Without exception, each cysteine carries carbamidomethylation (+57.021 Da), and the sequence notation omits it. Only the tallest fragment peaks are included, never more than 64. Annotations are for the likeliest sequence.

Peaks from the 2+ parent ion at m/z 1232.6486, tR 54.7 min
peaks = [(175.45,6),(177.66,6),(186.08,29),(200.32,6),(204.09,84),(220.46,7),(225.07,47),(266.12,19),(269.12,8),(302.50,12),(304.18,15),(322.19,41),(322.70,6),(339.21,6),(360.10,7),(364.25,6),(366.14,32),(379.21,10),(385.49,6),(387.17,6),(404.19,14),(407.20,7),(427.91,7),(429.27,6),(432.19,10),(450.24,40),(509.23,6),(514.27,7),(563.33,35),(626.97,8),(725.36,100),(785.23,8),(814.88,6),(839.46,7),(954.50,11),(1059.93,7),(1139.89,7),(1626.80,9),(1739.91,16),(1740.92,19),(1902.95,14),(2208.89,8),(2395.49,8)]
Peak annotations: 514.27: y4, 725.36: y6 +PN, 322.19: b3 +AIH, 450.24: b4 +Q, 563.33: b5 +L, 954.50: b8 +YLD, 304.18: b3-18, 269.12: internal PNG, 379.21: internal IHQ, 432.19: internal PNGY
Suggested sequence: AIHQLYLDSNKIETIPNGYFK [probable]
Calculated monoisotopic mass: 2463.2798 Da
Matched intensity: 38%
Backbone bonds with an ion: 6 of 20
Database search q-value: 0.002
Protein match: Prolargin (PRELP, P51888)
Taxon: Homo sapiens

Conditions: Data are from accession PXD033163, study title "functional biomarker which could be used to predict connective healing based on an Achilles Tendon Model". Material from Homo sapiens was analysed. The sample: material: Achilles tendon biopsy; clinical group: acute Achilles tendon rupture; method: C18 nanoLC, Q Exactive HF, data-dependent HCD. The protease used was trypsin. The peptide ions were fragmented by HCD.